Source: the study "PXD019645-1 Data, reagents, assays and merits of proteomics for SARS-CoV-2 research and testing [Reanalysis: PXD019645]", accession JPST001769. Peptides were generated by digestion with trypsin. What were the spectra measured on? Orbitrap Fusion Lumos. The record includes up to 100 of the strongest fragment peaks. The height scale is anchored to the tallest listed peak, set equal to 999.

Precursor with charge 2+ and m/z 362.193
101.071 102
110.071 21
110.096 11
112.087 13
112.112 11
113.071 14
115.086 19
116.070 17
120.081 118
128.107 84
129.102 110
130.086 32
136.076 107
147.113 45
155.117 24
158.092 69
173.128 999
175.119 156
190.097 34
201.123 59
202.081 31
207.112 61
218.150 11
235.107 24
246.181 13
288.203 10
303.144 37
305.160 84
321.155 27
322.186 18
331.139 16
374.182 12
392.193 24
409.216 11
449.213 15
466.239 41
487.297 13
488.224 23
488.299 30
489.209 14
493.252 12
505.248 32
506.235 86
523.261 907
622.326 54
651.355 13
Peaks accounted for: 175.119 = y1 +R; 322.186 = y2 +F; 409.216 = y3 +S; 466.239 = y4 +G; 523.261 = y5 +G; 622.326 = y6 +V; 201.123 = b2 +TV; 158.092 = y1-NH3; 305.160 = y2-NH3; 392.193 = y3-NH3; 449.213 = y4-NH3; 505.248 = y5-H2O; 506.235 = y5-NH3; 173.128 = a2; 202.081 = int GGS; 207.112 = int SF-CO; 235.107 = int SF; 112.087 = immonium R-NH3; 120.081 = immonium F
Match: TVGGSFR
Assignment confidence: 99%
Molecular formula: C31H50N10O10; Intensity explained: 77%; Bonds covered: 6 of 6; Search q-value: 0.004; Stretches of unproven order: none